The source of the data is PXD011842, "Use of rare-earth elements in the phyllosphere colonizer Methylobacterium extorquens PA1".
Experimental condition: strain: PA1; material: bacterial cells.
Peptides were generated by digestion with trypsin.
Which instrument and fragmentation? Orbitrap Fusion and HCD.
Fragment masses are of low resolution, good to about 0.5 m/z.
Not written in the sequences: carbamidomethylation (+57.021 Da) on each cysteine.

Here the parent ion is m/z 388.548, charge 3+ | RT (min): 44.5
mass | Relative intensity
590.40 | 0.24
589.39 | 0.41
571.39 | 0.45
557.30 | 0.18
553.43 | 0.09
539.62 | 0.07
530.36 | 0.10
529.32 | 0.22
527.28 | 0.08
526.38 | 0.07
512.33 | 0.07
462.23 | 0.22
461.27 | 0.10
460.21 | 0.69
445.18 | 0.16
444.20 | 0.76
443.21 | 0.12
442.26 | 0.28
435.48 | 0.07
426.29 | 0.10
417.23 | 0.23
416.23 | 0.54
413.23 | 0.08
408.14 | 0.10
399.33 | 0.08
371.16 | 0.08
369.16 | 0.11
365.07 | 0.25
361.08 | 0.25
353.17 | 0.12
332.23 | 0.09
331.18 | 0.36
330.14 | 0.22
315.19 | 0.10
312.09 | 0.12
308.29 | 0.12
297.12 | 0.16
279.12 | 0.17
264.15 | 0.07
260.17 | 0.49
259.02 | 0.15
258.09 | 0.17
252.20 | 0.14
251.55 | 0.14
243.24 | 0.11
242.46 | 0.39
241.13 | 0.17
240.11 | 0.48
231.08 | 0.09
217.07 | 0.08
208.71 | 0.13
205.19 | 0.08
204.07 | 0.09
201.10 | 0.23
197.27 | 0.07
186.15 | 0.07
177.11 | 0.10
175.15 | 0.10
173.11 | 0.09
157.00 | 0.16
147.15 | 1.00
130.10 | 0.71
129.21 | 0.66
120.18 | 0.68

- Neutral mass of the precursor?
  The expression (m/z − 1.00728) × 3 evaluates to 1162.622 Da.

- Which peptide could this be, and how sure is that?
  #1 EKGFLEEALK (near certain, 99%)

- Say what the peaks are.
  120.18: Imm-F; 147.15: y1; 240.11: b2-H2O; 258.09: b2; 260.17: y2; 297.12: b3-H2O; 315.19: b3; 331.18: y3; 442.26: y4-H2O; 460.21: y4; 461.27: y4 iso1; 462.23: b4; 557.30: b5-H2O; 589.39: y5

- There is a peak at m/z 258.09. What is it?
  Peak m/z 258.09 -> b2: the first 2 residues (EK), charge 1+.

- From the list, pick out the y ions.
  y1, y2, y3, y4 and y5.

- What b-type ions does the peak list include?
  b2, b3 and b4.